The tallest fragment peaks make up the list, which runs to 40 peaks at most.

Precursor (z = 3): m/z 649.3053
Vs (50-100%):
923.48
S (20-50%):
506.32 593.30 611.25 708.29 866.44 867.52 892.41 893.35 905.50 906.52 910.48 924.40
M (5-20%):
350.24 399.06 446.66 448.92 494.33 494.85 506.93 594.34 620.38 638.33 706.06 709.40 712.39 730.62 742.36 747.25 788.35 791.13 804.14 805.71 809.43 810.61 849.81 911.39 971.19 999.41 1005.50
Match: FNHPDPTTIGGTDSPSFR 99%
Chemical formula: C85H124N24O29
Explained intensity: 55%
Bond coverage: 6 of 17
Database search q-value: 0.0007
Precursor neutral mass: 1944.894 Da
Ion assignments:
ion	m/z
y4	506.32
y5	593.30
y8	866.44
y9	923.48
b5	611.25
b8	910.48
b8-H2O	892.41
b9-H2O	1005.50
b16-H2O 2+	804.14
y6 or b6	708.29
y7 or b7	809.43
y5 M+1	594.34
b8 M+1	911.39
y9 M+1	924.40

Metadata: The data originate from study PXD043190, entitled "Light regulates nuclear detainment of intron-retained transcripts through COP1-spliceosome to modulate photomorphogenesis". The sample is from Arabidopsis thaliana. The sample: genotype: DCS6 overexpression (YFP tag); treatment: immunoprecipitation bait DCS6 (YFP tag). For digestion, trypsin was used. Acquisition details: instrument Orbitrap Fusion, fragmentation HCD. The fragment scans are low resolution (about ±0.5 m/z).